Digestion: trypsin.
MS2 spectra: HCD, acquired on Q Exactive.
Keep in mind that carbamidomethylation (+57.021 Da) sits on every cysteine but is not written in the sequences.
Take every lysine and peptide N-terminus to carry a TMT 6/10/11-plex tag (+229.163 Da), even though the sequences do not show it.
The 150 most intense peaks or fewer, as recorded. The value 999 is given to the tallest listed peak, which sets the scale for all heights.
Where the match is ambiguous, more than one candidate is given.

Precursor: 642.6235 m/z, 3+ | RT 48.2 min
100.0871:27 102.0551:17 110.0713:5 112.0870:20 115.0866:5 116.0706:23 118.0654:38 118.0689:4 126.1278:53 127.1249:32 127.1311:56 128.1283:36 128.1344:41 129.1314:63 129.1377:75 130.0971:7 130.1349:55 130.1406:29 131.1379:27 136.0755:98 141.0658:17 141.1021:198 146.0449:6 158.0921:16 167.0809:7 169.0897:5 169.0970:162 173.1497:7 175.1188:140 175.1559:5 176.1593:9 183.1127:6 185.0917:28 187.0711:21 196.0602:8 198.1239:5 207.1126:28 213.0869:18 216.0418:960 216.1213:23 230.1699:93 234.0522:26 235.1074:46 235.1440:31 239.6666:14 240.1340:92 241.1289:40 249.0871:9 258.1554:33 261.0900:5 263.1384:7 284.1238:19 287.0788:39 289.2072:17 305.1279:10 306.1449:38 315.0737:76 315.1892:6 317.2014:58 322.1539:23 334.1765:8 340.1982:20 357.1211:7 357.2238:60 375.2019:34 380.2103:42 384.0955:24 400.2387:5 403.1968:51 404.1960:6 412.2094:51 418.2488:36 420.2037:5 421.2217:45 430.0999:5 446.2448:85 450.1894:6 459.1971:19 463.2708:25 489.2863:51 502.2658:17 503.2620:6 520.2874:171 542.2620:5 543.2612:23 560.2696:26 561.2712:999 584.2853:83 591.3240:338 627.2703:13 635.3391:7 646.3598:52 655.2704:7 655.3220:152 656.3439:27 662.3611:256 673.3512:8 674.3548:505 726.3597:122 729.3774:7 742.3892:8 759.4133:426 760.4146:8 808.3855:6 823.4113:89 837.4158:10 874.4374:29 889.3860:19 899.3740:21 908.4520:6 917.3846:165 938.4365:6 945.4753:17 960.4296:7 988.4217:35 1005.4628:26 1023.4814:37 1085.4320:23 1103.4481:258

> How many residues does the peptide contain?
It has 14 residues.

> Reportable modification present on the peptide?
Yes. Modification(s): phosphorylation on Y5 and oxidation on M13.

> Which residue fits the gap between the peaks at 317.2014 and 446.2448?
Measured gap 129.0434 versus residue mass 129.0426: a match to glutamate (E).

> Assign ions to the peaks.
m/z 175.1188: y1 +R
m/z 322.1539: y2 +M(+15.99)
m/z 421.2217: y3 +V
m/z 584.2853: y4 +Y
m/z 655.3220: y5 +A
m/z 726.3597: y6 +A
m/z 823.4113: y7 +P
m/z 412.2094: y7++
m/z 938.4365: y8 +D
m/z 317.2014: b1 +S
m/z 446.2448: b2 +E
m/z 561.2712: b3 +D
m/z 674.3548: b4 +I
m/z 917.3846: b5 +Y(+79.97)
m/z 988.4217: b6 +A
m/z 1103.4481: b7 +D
m/z 158.0921: y1-NH3
m/z 258.1554: y2-CH4SO
m/z 305.1279: y2-NH3
m/z 357.2238: y3-CH4SO
m/z 520.2874: y4-CH4SO
m/z 591.3240: y5-CH4SO
m/z 662.3611: y6-CH4SO
m/z 759.4133: y7-CH4SO
m/z 380.2103: y7-CH4SO++
m/z 874.4374: y8-CH4SO
m/z 945.4753: y9-CH4SO
m/z 543.2612: b3-H2O
m/z 656.3439: b4-H2O
m/z 899.3740: b5-H2O
m/z 1085.4320: b7-H2O
m/z 289.2072: a1
m/z 418.2488: a2
m/z 646.3598: a4
m/z 889.3860: a5
m/z 960.4296: a6
m/z 141.1021: internal PA-CO
m/z 169.0970: internal PA
m/z 185.0917: internal DP-CO
m/z 187.0711: internal AD
m/z 207.1126: internal AY-CO
m/z 213.0869: internal DP
m/z 235.1074: internal AY
m/z 235.1440: internal YV-CO
m/z 240.1340: internal PAA
m/z 263.1384: internal YV
m/z 284.1238: internal ADP
m/z 287.0788: internal Y(+79.97)A-CO
m/z 306.1449: internal AAY
m/z 315.0737: internal Y(+79.97)A
m/z 334.1765: internal AYV
m/z 357.1211: internal IY(+79.97)
m/z 403.1968: internal PAAY
m/z 430.0999: internal Y(+79.97)AD
m/z 502.2658: internal PAAYV
m/z 102.0551: imm(E)
m/z 112.0870: imm(R-NH3)
m/z 136.0755: imm(Y)
m/z 216.0418: imm(Y(ph))
m/z 230.1699: cleaved tag
m/z 126.1278: reporter
m/z 127.1249: reporter
m/z 127.1311: reporter
m/z 128.1283: reporter
m/z 128.1344: reporter
m/z 129.1314: reporter
m/z 129.1377: reporter
m/z 130.1349: reporter
m/z 130.1406: reporter
m/z 131.1379: reporter
m/z 404.1960: internal PAAY 13C
m/z 760.4146: y7-CH4SO 13C

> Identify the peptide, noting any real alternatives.
SEDIY(+79.97)ADPAAYVM(+15.99)R (prob. 0.99)

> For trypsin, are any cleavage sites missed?
The peptide contains none.

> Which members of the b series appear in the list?
b1, b2, b3, b4, b5, b6 and b7.

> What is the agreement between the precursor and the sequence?
Taking 642.6233 as the calculated m/z, the error equals +0.3 ppm.

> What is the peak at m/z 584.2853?
m/z 584.2853 is labelled y4, which refers to the last 4 residues (YVMR), charge 1+.